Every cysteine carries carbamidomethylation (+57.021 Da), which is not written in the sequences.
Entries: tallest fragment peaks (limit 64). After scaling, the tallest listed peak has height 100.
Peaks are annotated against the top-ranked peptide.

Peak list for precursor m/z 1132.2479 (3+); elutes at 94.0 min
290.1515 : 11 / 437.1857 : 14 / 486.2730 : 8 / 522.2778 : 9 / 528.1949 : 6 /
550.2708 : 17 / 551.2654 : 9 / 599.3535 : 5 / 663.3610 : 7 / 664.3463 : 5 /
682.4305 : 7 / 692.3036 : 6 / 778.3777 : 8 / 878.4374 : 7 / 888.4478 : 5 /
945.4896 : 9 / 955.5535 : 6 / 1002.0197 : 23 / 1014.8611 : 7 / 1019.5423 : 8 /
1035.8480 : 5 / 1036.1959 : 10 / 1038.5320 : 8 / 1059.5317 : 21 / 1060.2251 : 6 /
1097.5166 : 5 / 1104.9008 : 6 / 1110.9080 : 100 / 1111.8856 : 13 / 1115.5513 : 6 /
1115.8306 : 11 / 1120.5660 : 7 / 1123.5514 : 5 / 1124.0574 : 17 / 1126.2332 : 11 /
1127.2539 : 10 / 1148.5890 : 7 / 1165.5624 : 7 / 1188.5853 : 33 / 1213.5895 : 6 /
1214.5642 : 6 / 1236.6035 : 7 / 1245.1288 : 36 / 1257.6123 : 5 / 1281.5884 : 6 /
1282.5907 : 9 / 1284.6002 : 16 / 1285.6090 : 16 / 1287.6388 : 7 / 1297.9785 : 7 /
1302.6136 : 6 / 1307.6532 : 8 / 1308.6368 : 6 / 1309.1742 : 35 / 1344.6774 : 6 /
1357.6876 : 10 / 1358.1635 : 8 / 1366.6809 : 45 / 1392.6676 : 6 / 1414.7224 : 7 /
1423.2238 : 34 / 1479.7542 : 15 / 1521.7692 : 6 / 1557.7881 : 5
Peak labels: 682.4305 (y6), 888.4478 (y17++), 945.4896 (y18++), 1002.0197 (y19++), 1059.5317 (y20++), 1124.0574 (y21++), 1188.5853 (y22++), 1245.1288 (y23++), 1309.1742 (y24++), 1366.6809 (y25++), 1423.2238 (y26++), 1479.7542 (y27++), 290.1515 (b3), 437.1857 (b4), 550.2708 (b5), 663.3610 (b6), 778.3777 (b7), 1019.5423 (b9), 1148.5890 (b10), 1392.6676 (b12), 1115.5513 (y21-NH3++), 1236.6035 (y23-NH3++), 1357.6876 (y25-H2O++), 1358.1635 (y25-NH3++), 1414.7224 (y26-NH3++), 486.2730 (b5-CH4SO), 599.3535 (b6-CH4SO), 522.2778 (a5), 1110.9080 (p-CH4SO+++), 1126.2332 (p-H2O+++)
Plausible peptides:
* AFAM(+15.99)IIDKLEEDINSSMTNSTAASRPPVTLR (90%)
PTMs: oxidation on M4
Chemical formula: C144H240N40O50S2
Mass error: +9.1 ppm
Order not fixed by the main ion series: A1-A3, S15-R25, P26-R31

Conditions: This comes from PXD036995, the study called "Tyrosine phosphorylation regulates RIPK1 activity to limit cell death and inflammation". The sample analysed here came from Homo sapiens. The sample: strain: HEK293T; material: cells; genotype: overexpression of Flag-tagged human RIPK1; treatment: anti-Flag pull-down of Flag-RIPK1; extract: anti-Flag immunoprecipitate, in-gel tryptic digest. Digestion of the proteins employed trypsin. Note that the data were acquired on Orbitrap Fusion with HCD fragmentation.